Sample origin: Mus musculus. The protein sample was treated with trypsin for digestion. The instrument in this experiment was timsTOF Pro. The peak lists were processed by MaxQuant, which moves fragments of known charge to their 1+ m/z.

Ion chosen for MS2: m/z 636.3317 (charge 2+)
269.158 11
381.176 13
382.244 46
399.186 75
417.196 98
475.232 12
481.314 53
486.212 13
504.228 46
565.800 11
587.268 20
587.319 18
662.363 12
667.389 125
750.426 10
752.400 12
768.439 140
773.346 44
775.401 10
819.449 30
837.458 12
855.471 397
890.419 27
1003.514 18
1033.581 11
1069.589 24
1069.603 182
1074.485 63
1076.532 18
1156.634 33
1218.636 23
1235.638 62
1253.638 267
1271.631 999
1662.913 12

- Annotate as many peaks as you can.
  y2 269.158
y3 382.244
b3-H2O 399.186
b3 417.196
y4 481.314
b4 504.228
b5-H2O 587.268
y5 667.389
y6-H2O 750.426
y6 768.439
b6-H2O 773.346
y7-H2O 837.458
y7 855.471
b7 890.419
b8 1003.514
y8 1069.603
y9 1156.634

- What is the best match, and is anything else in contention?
  1) DSK[+86.0368]STWVILH (prob. 90%)

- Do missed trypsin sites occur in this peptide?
  The peptide contains none.

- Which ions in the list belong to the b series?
  b3, b4, b7 and b8.

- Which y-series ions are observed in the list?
  y2, y3, y4, y5, y6, y7, y8 and y9.